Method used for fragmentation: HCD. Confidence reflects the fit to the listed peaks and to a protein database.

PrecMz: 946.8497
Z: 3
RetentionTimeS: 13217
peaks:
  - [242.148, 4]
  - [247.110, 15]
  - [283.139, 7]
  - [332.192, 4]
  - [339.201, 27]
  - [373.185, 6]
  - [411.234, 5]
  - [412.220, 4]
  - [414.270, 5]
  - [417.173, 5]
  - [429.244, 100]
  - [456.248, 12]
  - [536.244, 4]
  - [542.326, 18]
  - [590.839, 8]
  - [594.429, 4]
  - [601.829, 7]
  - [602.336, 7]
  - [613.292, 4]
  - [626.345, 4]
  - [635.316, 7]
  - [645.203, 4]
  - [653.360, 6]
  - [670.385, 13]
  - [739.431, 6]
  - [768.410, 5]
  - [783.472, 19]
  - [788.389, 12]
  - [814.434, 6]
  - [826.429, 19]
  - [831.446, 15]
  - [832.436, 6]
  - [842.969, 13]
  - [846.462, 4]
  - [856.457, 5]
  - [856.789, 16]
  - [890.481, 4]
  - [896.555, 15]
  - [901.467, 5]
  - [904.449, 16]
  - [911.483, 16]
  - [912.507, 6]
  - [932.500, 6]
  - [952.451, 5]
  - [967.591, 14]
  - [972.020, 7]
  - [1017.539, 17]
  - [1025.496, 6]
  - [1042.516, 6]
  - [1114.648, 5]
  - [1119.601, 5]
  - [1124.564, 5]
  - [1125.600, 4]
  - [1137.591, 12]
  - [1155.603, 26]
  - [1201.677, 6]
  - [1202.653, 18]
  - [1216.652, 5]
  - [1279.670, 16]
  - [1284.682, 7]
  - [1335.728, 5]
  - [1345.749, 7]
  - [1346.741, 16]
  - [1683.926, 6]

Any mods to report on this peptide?
No.

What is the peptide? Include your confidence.
SSGGQPVGTASLIPLQSGSFALLQLPGQK, 99%

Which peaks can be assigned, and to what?
429.244,y4
339.201,int PLQ
1155.603,b13
783.472,y7
542.326,y5
896.555,y8
967.591,y9
670.385,y6
1137.591,b13-H2O
283.139,int GQP
1345.749,y13
1042.516,b12
653.360,y6-NH3
1201.677,y11
1025.496,b12-NH3
1683.926,y16
411.234,y4-H2O
1114.648,y10
417.173,b5
412.220,y4-NH3
613.292,b7
332.192,y3
242.148,int LQ

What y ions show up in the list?
y3, y4, y5, y6, y7, y8, y9, y10, y11, y13 and y16.

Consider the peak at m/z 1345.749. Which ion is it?
The peak at m/z 1345.749 comes from y13, that is, the last 13 residues (SGSFALLQLPGQK), charge 1+.

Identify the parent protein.
MAX gene-associated protein (MGA, Q8IWI9), residues 1925 to 1953.